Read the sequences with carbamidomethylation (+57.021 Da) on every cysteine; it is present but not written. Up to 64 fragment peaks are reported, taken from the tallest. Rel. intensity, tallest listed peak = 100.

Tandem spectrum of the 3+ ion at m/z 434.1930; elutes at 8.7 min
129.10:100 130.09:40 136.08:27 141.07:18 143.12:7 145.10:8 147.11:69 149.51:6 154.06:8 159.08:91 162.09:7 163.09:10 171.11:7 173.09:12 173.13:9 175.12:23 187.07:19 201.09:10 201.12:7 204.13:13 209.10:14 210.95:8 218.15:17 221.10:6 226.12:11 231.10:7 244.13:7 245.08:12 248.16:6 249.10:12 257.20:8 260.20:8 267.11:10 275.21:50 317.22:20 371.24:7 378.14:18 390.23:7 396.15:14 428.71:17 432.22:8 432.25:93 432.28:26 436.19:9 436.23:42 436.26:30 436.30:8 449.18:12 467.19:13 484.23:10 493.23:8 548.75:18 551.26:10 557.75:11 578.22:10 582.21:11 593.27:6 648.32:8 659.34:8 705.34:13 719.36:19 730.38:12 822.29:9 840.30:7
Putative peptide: DAEEHAEEDKK
Assignment confidence: 99%
Elemental formula: C52H81N15O24 | Share of listed intensity explained: 47% | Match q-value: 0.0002 | Stretches of unproven order: none
Fragment matches: 129.10 is y1-18, 130.09 is y1-17, 147.11 is y1, 159.08 is a2, 187.07 is b2, 257.20 is y2-18, 275.21 is y2, 378.14 is int EEH-18, 390.23 is y3, 396.15 is int EEH, 428.71 is y7^2, 467.19 is int AEEH, 484.23 is y8-18^2, 493.23 is y8^2, 548.75 is y9-18^2, 557.75 is y9^2, 582.21 is b5, 593.27 is y10^2, 648.32 is y5, 719.36 is y6

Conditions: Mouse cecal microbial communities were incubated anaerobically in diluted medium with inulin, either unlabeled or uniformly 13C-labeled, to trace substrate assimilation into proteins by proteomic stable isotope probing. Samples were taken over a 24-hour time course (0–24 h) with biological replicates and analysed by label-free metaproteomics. The sample was digested using trypsin. Mass spectrometer Orbitrap Fusion, fragmentation HCD.